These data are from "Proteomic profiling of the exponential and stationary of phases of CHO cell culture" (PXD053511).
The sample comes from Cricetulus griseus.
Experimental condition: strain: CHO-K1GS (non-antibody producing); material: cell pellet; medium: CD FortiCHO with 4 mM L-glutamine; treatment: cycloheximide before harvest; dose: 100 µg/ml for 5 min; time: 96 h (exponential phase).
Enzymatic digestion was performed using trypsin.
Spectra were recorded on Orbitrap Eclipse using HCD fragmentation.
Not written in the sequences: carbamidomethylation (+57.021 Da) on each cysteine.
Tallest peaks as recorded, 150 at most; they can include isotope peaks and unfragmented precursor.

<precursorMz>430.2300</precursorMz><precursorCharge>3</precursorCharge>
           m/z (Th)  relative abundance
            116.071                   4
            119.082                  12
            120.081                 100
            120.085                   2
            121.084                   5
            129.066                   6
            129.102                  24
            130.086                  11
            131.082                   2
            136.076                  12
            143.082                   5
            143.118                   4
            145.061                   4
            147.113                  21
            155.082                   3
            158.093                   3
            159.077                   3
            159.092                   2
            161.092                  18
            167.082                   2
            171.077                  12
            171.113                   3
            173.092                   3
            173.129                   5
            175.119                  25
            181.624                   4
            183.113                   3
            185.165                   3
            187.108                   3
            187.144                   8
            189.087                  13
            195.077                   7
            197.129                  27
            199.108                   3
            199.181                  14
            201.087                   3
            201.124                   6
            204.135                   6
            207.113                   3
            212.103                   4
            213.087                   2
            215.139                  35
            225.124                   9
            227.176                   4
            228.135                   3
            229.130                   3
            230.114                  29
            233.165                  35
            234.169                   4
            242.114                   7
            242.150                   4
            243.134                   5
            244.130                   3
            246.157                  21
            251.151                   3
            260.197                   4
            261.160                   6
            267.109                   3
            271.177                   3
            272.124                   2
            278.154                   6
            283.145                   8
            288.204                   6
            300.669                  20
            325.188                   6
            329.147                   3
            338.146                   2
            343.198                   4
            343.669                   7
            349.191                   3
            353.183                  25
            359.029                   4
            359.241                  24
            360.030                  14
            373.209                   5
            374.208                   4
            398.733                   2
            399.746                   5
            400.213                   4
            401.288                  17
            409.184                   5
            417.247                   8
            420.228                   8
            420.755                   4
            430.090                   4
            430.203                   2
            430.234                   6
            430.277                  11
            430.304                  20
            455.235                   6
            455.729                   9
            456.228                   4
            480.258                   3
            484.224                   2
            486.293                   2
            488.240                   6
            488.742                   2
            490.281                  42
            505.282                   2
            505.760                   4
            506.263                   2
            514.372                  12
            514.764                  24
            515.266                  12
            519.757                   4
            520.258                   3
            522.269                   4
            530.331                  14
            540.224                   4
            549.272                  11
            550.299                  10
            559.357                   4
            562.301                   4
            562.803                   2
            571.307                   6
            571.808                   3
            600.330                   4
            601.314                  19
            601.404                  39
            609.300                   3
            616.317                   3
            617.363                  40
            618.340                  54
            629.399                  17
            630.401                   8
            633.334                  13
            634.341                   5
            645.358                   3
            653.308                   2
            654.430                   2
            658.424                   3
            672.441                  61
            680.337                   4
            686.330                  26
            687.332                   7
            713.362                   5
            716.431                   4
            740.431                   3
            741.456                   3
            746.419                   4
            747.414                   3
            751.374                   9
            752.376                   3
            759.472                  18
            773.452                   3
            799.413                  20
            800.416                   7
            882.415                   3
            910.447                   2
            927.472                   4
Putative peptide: FLTQIHEAAMK, confident
Modifications: none
Monoisotopic mass: 1287.6645 Da
Mass error: +2.8 ppm
Cleavages seen: 10 of 10
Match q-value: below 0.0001
Order not shown by the fragments: none
Ions assigned: 120.08 immonium F, 121.08 immonium F M+1, 129.10 y(1)-H2O, 130.09 y(1)-NH3, 147.11 y(1), 233.17 a(2), 234.17 a(2) M+1, 261.16 b(2), 272.12 internal EAA, 278.15 y(2), 325.19 internal LTQ-H2O, 338.15 internal HEA, 343.20 internal LTQ, 343.67 y(6) 2+, 349.19 y(3), 400.21 y(7) 2+, 409.18 internal HEAA, 420.23 y(4), 455.24 y(8)-H2O 2+, 455.73 y(8)-NH3 2+, 456.23 y(8)-NH3 2+ M+1, 480.26 internal TQIH, 505.76 y(9)-H2O 2+, 506.26 y(9)-H2O 2+ M+1, 514.76 y(9) 2+, 515.27 y(9) 2+ M+1, 549.27 y(5), 562.30 y(10)-H2O 2+, 562.80 y(10)-H2O 2+ M+1, 571.31 y(10) 2+, 571.81 y(10) 2+ M+1, 686.33 y(6), 687.33 y(6) M+1, 799.41 y(7), 800.42 y(7) M+1, 910.45 y(8)-NH3, 927.47 y(8)
Likely also present: TSASIILR [z=2] - 175.12 y(1), 189.09 b(2), 288.20 y(2), 401.29 y(3), 514.37 y(4), 601.40 y(5), 672.44 y(6), 759.47 y(7)